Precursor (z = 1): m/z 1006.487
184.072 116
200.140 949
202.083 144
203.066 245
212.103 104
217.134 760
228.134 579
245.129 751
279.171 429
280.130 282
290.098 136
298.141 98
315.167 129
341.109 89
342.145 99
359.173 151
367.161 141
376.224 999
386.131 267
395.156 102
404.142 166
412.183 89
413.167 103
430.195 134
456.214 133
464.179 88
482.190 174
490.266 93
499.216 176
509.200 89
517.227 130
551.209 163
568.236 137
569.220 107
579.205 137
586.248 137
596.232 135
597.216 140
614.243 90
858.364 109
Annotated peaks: 184.072 is internal SN-H2O, 200.140 is a2+, 202.083 is internal SN, 203.066 is internal SD, 212.103 is internal NP, 217.134 is internal PF-CO, 228.134 is b2+, 245.129 is internal PF, 279.171 is y2+, 290.098 is internal SDS, 315.167 is b3+, 359.173 is internal NPF, 376.224 is y3+, 404.142 is internal SDSN, 412.183 is b4-H2O+, 413.167 is b4-NH3+, 430.195 is b4+, 490.266 is y4+, 499.216 is b5-H2O+, 517.227 is b5+, 614.243 is b6-NH3+, 858.364 is b8-NH3+
Candidate sequences:
- NISDSNPFL | almost certain
Chemical formula: C44H67N11O16
Share of listed intensity explained: 72%
Cleavages seen: 6 of 8
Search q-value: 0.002
Observed mass: 1005.480 Da
Residues the ladder does not order: N1-I2, F8-L9

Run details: Source species: Homo sapiens. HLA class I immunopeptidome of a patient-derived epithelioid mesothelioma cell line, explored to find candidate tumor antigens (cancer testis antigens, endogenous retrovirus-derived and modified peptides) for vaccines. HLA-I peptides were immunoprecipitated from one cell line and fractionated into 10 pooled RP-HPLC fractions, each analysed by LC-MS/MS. No protease was added before measurement. Recorded on Orbitrap Fusion.